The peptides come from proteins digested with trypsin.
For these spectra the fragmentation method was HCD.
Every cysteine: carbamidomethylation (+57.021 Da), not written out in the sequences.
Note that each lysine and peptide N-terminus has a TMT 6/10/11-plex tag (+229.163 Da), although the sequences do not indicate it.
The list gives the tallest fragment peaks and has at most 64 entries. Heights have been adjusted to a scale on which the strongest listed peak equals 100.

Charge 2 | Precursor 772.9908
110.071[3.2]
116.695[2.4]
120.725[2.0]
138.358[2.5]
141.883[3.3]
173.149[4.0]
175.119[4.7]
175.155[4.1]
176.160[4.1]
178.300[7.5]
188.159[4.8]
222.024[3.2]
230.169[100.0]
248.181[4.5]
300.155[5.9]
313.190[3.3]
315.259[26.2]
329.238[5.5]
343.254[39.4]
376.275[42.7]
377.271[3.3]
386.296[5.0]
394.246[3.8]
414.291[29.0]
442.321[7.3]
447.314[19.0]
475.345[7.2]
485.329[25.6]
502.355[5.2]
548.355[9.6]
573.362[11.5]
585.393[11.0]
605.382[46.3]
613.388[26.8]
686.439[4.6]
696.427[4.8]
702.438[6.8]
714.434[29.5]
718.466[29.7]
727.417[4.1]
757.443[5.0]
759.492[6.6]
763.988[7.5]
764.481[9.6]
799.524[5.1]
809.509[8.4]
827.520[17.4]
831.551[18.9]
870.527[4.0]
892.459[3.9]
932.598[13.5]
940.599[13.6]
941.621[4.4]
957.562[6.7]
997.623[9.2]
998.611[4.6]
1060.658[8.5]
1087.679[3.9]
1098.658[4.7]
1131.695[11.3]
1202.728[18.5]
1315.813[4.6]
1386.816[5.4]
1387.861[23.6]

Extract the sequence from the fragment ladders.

Neutral precursor mass: 1543.967 Da, from m/z 772.9908 at charge 2+.

y series | from C-terminus | start H2O + H+ (19.018):
y1 376.275: +357.257 = K(+229.16)
y2 447.314: +71.039 = A
y3 548.355: +101.041 = T
y4 605.382: +57.027 = G
y5 718.466: +113.084 = L/I
y6 831.551: +113.085 = L/I
y7 932.598: +101.047 = T
y8 1060.658: +128.060 = Q
y9 1131.695: +71.037 = A
y10 1202.728: +71.033 = A
Whole peptide (MH+) minus the last y ion: 342.25 = L/I with the terminal +229.16

In the b series, reading runs from the N-terminus and begins at a proton (1.007):
b1 343.254: +342.247 = L/I with the terminal +229.16
b2 414.291: +71.037 = A
b3 485.329: +71.038 = A
b4 613.388: +128.059 = Q
b5 714.434: +101.046 = T
b6 827.520: +113.086 = L/I
b7 940.599: +113.079 = L/I
b8 997.623: +57.024 = G
Gap from the last b ion to MH+ - H2O: 529.34 = an open gap

For the matched peptide, IAAQTLLGTAK, the calculated mass is 1543.970 Da. These steps cannot tell L from I.

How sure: 0.99
Peak labels:
- intact tag, 230.17
- a1, 315.26
- b1, 343.25
- y1, 376.28
- a2, 386.30
- b2, 414.29
- y2, 447.31
- b3, 485.33
- y3, 548.36
- a4, 585.39
- y4, 605.38
- b4, 613.39
- a5, 686.44
- b5-H2O, 696.43
- b5, 714.43
- y5, 718.47
- precursor-H2O^2+, 763.99
- precursor-NH3^2+, 764.48
- a6, 799.52
- b6-H2O, 809.51
- b6, 827.52
- y6, 831.55
- y7, 932.60
- b7, 940.60
- b8, 997.62
- y8, 1060.66
- y9, 1131.70
- y10, 1202.73